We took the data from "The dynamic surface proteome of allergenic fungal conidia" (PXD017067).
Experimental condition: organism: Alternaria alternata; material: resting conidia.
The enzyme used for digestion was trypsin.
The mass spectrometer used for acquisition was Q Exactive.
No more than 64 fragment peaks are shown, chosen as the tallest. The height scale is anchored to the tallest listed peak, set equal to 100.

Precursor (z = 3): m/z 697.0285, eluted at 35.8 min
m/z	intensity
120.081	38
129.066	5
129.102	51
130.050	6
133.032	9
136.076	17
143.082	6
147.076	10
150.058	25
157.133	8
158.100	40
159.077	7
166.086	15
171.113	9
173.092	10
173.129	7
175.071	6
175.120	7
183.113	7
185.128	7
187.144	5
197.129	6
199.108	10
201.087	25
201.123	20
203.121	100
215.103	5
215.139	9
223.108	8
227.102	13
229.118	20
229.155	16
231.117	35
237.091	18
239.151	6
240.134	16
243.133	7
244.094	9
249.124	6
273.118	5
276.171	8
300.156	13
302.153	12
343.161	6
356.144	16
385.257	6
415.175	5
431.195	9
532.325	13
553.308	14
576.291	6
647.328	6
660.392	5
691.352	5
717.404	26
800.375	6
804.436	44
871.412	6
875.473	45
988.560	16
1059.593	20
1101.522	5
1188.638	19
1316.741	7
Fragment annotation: {"203.121": "a2", "875.473": "y8", "804.436": "y7", "120.081": "imm(F)", "231.117": "b2", "717.404": "y6", "201.087": "internal AE", "1059.593": "y10", "201.123": "internal EV-CO", "229.118": "internal EV", "1188.638": "y11", "988.560": "y9", "229.155": "y2", "532.325": "y4", "300.156": "internal VAE", "302.153": "b3", "173.092": "internal AE-CO", "244.094": "internal DQ", "171.113": "internal VA", "431.195": "b4", "157.133": "internal AL-CO", "159.077": "internal AS", "185.128": "internal AL", "1316.741": "y12", "343.161": "internal VDQ", "385.257": "y3", "273.118": "internal SGQ", "660.392": "y5", "691.352": "parent-NH3^3+", "215.103": "internal VD", "1101.522": "b10"}
ID: MVAEVDQKEALASGQFRPL, 0.99
Formula: C91H149N25O29S
Theoretical neutral mass: 2088.0674 Da
Error: -1.8 ppm
Observed mass: 2088.064 Da
Peptide ends: one end was not made by the enzyme